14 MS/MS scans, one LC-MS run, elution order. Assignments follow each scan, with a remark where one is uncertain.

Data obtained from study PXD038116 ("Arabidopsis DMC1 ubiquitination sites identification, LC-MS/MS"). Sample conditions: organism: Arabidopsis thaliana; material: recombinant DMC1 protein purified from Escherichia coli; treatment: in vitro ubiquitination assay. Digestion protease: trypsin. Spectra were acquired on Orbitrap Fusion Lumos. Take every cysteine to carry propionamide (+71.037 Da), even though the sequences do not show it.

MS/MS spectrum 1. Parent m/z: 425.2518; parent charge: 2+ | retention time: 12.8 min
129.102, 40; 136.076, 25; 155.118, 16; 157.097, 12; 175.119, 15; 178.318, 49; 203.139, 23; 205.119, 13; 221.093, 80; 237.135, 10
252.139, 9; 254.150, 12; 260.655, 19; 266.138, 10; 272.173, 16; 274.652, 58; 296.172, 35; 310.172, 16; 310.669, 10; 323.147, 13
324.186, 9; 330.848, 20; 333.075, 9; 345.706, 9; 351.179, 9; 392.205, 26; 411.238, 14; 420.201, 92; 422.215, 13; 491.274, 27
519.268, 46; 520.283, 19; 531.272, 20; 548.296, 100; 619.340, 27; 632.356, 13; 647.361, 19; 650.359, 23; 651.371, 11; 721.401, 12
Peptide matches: {"KPAGGHVLA": "85%", "KAPGGHVLA": "5%"}
The peaks leave doubt about the order of one residue pair.
PTMs: none | Molecular formula: C38H64N12O10
Assigned peaks, assuming the first: 203.139 y2+, 266.138 b6-NH3++, 274.652 b6++, 323.147 internal AGGH, 324.186 b7++, 351.179 internal GGHV, 411.238 b5+, 420.201 internal PAGGH, 519.268 internal PAGGHV, 531.272 b6-NH3+, 548.296 b6+, 647.361 b7+, 721.401 y8+

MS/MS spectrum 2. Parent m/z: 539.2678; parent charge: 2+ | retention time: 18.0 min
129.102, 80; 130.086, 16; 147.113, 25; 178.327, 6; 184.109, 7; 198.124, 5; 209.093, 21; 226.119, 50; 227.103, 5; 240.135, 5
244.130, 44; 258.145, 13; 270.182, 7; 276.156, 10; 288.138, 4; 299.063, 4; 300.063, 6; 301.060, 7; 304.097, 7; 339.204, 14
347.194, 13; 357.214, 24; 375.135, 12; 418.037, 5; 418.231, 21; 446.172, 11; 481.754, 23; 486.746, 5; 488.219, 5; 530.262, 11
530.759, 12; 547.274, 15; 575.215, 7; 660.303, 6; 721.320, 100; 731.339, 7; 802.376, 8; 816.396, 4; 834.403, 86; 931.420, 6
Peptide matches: {"DKICEAAEK": "99%"}
PTMs: only the fixed ones | Molecular formula: C44H76N12O17S
Assigned peaks: 129.102 y1-H2O+, 130.086 y1-NH3+, 147.113 y1+, 226.119 b2-H2O+, 227.103 b2-NH3+, 244.130 b2+, 258.145 y2-H2O+, 276.156 y2+, 288.138 internal IC, 304.097 internal CE, 339.204 b3-H2O+, 347.194 y3+, 357.214 b3+, 375.135 internal CEA, 418.231 y4+, 446.172 internal CEAA, 481.754 y8++, 488.219 internal ICEA, 530.262 precursor-H2O++, 530.759 precursor-NH3++, 547.274 y5+, 660.303 b5+, 721.320 y6+, 731.339 b6+, 802.376 b7+, 816.396 y7-H2O+, 834.403 y7+, 931.420 b8+

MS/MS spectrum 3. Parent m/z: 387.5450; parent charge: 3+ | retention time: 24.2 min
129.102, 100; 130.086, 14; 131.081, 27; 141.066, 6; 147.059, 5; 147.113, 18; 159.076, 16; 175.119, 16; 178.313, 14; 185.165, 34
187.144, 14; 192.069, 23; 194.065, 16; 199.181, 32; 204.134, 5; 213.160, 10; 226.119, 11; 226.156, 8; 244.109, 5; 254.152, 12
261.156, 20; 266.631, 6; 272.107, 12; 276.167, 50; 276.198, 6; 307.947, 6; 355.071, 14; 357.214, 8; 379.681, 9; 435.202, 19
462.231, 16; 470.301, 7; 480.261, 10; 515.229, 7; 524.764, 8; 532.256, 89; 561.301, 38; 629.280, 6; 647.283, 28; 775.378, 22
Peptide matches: {"GTLIKDPCNK isolated at M+1": "99%"}
PTMs: only the fixed ones | Molecular formula: C49H86N14O16S
Assigned peaks: 129.102 y1-H2O+, 130.086 y1-NH3+, 131.081 y2++, 141.066 b2-H2O+, 147.113 y1+, 159.076 b2+, 254.152 b3-H2O+, 261.156 y2+, 266.631 y4++, 357.214 internal IKD, 379.681 y6-NH3++, 435.202 y3+, 470.301 internal LIKD, 515.229 y4-NH3+, 532.256 y4+, 647.283 y5+, 775.378 y6+

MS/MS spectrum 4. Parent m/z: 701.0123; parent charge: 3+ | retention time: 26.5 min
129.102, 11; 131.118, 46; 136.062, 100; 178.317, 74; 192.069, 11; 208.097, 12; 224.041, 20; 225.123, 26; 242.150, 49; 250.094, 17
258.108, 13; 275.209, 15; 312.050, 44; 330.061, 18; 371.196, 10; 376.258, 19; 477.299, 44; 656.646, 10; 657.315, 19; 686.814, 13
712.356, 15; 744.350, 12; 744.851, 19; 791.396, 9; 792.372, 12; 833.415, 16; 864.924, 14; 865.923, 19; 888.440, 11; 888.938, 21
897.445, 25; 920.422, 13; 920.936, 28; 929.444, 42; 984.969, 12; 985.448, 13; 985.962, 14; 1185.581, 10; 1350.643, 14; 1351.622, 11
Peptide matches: {"LQEAGIHTCNGLM[Oxidation]MHTKK isolated at M+2": "55%", "LQEAGIHTCNGLMM[Oxidation]HTKK isolated at M+2": "35%"}
Localization is not certain.
Assigned peaks, assuming the first: 129.102 y1-H2O+, 225.123 b2-NH3+, 242.150 b2+, 258.108 internal EAG, 275.209 y2+, 371.196 b3+, 376.258 y3+, 712.356 y12-CH4SO++, 744.350 y12++, 744.851 y12++ M+1, 791.396 y6+, 792.372 y13-NH3++, 833.415 b8-NH3+, 864.924 y15++, 897.445 y16-CH4SO++, 920.936 y16-NH3++, 929.444 y16++, 984.969 y17-NH3++, 1350.643 y11+

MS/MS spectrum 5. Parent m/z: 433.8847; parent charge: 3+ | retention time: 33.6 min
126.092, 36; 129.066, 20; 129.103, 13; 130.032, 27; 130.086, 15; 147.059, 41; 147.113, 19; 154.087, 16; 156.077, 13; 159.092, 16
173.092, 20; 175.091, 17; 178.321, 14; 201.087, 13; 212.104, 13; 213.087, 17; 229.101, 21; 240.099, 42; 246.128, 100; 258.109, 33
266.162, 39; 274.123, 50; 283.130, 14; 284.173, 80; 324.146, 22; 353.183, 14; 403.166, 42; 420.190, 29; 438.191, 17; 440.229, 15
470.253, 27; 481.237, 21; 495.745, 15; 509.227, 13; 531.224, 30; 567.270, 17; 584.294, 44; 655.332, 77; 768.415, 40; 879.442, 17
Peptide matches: {"CVEQLANWHK isolated at M+1": "99%"}
PTMs: only the fixed ones | Molecular formula: C57H87N17O16S
Assigned peaks: 129.103 y1-H2O+, 130.086 y1-NH3+, 147.059 a1+, 147.113 y1+, 159.092 immonium W, 240.099 internal EQ-H2O, 246.128 a2+, 258.109 internal EQ, 266.162 y2-H2O+, 274.123 b2+, 284.173 y2+, 324.146 internal WH, 403.166 b3+, 438.191 internal NWH, 440.229 y7-NH3++, 470.253 y3+, 509.227 internal ANWH, 531.224 b4+, 567.270 y4-NH3+, 584.294 y4+, 655.332 y5+, 768.415 y6+, 879.442 y7-NH3+

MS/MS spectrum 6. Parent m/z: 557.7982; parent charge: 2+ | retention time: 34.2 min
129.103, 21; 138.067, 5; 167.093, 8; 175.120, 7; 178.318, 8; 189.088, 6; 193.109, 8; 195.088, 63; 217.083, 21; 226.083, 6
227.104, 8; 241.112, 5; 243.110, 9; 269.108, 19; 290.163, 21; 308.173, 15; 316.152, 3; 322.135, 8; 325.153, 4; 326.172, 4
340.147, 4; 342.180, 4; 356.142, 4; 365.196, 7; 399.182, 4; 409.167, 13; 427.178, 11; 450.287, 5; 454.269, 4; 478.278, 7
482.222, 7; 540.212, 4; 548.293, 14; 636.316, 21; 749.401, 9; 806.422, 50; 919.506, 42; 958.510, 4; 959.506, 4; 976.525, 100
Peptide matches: {"HGLGISCLSR isolated at M+1": "99%"}
PTMs: only the fixed ones | Molecular formula: C46H80N16O14S
Assigned peaks: 167.093 a2+, 175.120 y1+, 195.088 b2+, 290.163 b3-H2O+, 308.173 b3+, 365.196 b4+, 450.287 a5+, 478.278 b5+, 548.293 precursor-H2O++, 636.316 y5+, 749.401 y6+, 806.422 y7+, 919.506 y8+, 958.510 y9-H2O+, 959.506 y9-NH3+, 976.525 y9+

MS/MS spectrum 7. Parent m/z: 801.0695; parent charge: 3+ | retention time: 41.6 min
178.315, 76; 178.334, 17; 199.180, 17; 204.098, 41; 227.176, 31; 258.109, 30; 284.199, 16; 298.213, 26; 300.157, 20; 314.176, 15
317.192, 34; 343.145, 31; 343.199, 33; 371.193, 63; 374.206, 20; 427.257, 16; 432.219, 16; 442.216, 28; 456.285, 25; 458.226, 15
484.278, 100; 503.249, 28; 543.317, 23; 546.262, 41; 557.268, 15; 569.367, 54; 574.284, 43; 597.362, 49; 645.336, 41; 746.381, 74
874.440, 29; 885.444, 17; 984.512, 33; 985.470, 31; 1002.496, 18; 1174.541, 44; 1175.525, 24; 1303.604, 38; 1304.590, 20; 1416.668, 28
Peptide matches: {"LKDSVPCAVIEGDQQTVNDAAR isolated at M+1": "99%"}
PTMs: only the fixed ones | Molecular formula: C99H166N30O37S
Assigned peaks: 258.109 internal DAA, 284.199 internal AVI, 300.157 internal IEG, 317.192 y3+, 343.145 internal PCA, 432.219 y4+, 543.317 b5+, 546.262 y5+, 645.336 y6+, 746.381 y7+, 874.440 y8+, 885.444 b8+, 984.512 b9+, 985.470 y9-NH3+, 1002.496 y9+, 1174.541 y11+, 1303.604 y12+, 1416.668 y13+

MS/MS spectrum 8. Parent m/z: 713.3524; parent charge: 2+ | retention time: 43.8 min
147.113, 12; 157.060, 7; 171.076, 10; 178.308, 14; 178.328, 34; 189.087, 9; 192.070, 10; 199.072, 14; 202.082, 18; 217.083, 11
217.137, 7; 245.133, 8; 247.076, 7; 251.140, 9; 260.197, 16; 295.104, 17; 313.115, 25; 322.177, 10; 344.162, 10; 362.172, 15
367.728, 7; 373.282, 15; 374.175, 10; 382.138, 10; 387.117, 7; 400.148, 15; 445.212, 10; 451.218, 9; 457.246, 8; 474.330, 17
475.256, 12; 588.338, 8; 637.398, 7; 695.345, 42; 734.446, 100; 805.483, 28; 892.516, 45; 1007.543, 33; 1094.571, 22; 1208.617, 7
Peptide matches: {"ESNSDSAPYTLLK isolated at M+1": "99%"}
PTMs: none | Molecular formula: C61H97N15O24
Assigned peaks: 147.113 y1+, 189.087 a2+, 199.072 b2-H2O+, 202.082 internal SN, 217.083 b2+, 260.197 y2+, 313.115 b3-H2O+, 344.162 internal PYT-H2O, 362.172 internal PYT, 367.728 y6++, 373.282 y3+, 400.148 b4-H2O+, 474.330 y4+, 475.256 internal PYTL, 588.338 internal PYTLL, 637.398 y5+, 734.446 y6+, 805.483 y7+, 892.516 y8+, 1007.543 y9+, 1094.571 y10+, 1208.617 y11+

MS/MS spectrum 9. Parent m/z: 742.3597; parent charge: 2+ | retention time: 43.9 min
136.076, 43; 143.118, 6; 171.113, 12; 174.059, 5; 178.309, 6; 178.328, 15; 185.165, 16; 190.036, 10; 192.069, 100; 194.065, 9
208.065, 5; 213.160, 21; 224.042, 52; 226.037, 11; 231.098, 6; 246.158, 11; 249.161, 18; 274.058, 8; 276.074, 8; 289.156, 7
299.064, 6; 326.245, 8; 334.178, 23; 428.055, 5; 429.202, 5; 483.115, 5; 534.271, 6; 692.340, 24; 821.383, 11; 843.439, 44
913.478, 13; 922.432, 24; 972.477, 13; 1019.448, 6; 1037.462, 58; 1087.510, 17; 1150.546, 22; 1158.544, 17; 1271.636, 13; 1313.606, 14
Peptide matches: {"VAYIDTEGTFRPD": "99%"}
PTMs: none | Molecular formula: C66H98N16O23
Assigned peaks: 136.076 immonium Y, 143.118 a2+, 171.113 b2+, 231.098 y2+, 334.178 b3+, 534.271 y4+, 692.340 y6+, 821.383 y7+, 922.432 y8+, 1019.448 y9-H2O+, 1037.462 y9+, 1150.546 y10+, 1313.606 y11+

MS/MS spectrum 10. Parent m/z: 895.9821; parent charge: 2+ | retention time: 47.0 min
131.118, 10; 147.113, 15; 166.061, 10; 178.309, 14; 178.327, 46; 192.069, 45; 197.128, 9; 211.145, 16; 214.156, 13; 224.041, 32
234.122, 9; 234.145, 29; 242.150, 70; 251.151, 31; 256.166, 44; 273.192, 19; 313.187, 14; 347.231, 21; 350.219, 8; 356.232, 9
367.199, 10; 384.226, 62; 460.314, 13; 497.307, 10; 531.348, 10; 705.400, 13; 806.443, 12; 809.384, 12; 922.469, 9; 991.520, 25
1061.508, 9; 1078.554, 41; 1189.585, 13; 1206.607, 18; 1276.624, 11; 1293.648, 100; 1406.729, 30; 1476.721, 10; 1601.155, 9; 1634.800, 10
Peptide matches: {"AALQISQSGQTCALLSK isolated at M+1": "99%"}
PTMs: only the fixed ones | Molecular formula: C75H132N22O26S
Assigned peaks: 147.113 y1+, 214.156 internal LQ-CO, 234.145 y2+, 242.150 internal LQ, 256.166 b3+, 313.187 internal ALQ, 347.231 y3+, 356.232 a4+, 367.199 b4-NH3+, 384.226 b4+, 460.314 y4+, 497.307 b5+, 531.348 y5+, 705.400 y6+, 806.443 y7+, 991.520 y9+, 1078.554 y10+, 1189.585 y11-NH3+, 1206.607 y11+, 1276.624 y12-NH3+, 1293.648 y12+, 1406.729 y13+

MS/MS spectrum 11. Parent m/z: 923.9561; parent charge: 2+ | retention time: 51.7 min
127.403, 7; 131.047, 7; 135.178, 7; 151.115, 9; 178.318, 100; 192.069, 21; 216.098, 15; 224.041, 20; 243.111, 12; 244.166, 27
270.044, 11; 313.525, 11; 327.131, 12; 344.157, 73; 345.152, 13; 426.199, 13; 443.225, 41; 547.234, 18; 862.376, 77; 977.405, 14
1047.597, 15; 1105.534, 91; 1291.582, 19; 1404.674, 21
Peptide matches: {"TNQVIADPGGGMFISDPK": "90%"}
PTMs: none | Molecular formula: C80H127N21O27S
Assigned peaks: 216.098 b2+, 243.111 internal NQ, 244.166 y2+, 327.131 b3-NH3+, 344.157 b3+, 426.199 b4-NH3+, 443.225 b4+, 547.234 internal PGGGMF, 1105.534 y11+, 1291.582 y13+, 1404.674 y14+

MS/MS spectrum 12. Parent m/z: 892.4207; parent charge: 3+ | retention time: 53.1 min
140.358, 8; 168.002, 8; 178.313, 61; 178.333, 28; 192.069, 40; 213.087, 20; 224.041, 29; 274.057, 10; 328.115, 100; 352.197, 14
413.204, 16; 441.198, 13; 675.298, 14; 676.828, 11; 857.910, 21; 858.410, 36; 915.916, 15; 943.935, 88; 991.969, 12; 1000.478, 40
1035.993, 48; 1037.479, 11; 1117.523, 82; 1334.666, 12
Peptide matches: {"DPDIYAIGDCASCPRPEGGFVPPR isolated at M+1": "90%"}
PTMs: only the fixed ones | Molecular formula: C116H176N32O37S2
Assigned peaks: 213.087 b2+, 328.115 b3+, 352.197 y3-NH3+, 413.204 a4+, 441.198 b4+, 675.298 b6+, 857.910 y15++, 858.410 y15++ M+1, 943.935 y17++, 991.969 y18-NH3++, 1000.478 y18++, 1035.993 y19++, 1117.523 y20++

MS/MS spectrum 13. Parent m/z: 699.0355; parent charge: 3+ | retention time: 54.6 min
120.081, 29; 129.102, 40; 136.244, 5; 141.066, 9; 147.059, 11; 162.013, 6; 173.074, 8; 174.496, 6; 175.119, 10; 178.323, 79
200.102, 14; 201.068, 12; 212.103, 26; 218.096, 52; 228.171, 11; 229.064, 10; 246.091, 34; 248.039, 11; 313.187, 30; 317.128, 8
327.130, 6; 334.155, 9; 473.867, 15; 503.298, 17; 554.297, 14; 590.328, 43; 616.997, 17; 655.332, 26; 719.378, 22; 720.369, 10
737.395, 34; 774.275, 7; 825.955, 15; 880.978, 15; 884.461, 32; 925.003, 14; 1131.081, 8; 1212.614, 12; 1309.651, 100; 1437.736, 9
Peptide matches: {"ACAQLVKPGGDVFFSTLNR isolated at M+1": "99%"}
PTMs: only the fixed ones | Molecular formula: C93H148N26O27S
Assigned peaks: 120.081 immonium F, 175.119 y1+, 200.102 internal AQ, 212.103 internal PGG, 218.096 a2+, 228.171 internal VK, 246.091 b2+, 313.187 internal AQL, 317.128 b3+, 327.130 internal PGGD, 503.298 y4+, 590.328 y5+, 655.332 y12++, 719.378 y13++, 720.369 y6-NH3+, 737.395 y6+, 880.978 y16-NH3++, 884.461 y7+, 925.003 y17++, 1212.614 y11+, 1309.651 y12+

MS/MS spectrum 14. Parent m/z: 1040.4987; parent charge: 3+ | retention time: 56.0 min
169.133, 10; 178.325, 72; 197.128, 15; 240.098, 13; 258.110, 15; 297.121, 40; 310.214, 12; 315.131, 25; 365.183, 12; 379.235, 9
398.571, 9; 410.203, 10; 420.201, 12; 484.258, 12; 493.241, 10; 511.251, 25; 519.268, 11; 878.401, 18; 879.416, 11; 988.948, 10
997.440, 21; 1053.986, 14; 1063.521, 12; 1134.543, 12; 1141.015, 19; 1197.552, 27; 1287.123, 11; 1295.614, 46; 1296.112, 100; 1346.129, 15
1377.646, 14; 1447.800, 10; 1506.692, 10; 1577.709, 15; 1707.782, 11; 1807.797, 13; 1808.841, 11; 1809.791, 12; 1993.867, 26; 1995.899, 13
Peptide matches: {"EQGLTPVLCIGETEAENEAGKTEEVCAR isolated at M+1": "99%"}
PTMs: only the fixed ones | Molecular formula: C128H212N36O50S2
Assigned peaks: 169.133 internal PV-CO, 197.128 internal PV, 240.098 b2-H2O+, 258.110 b2+, 297.121 b3-H2O+, 310.214 internal PVL, 315.131 b3+, 410.203 b4-H2O+, 420.201 y3+, 484.258 internal PVLC, 511.251 b5-H2O+, 519.268 y4+, 878.401 y7+, 988.948 y18-NH3++, 997.440 y18++, 1053.986 y19++, 1063.521 y9+, 1134.543 y10+, 1141.015 y20++, 1197.552 y21++, 1295.614 y23++, 1296.112 y23++ M+1, 1346.129 y24++, 1377.646 y12+, 1506.692 y13+, 1577.709 y14+, 1807.797 y16+, 1993.867 y18+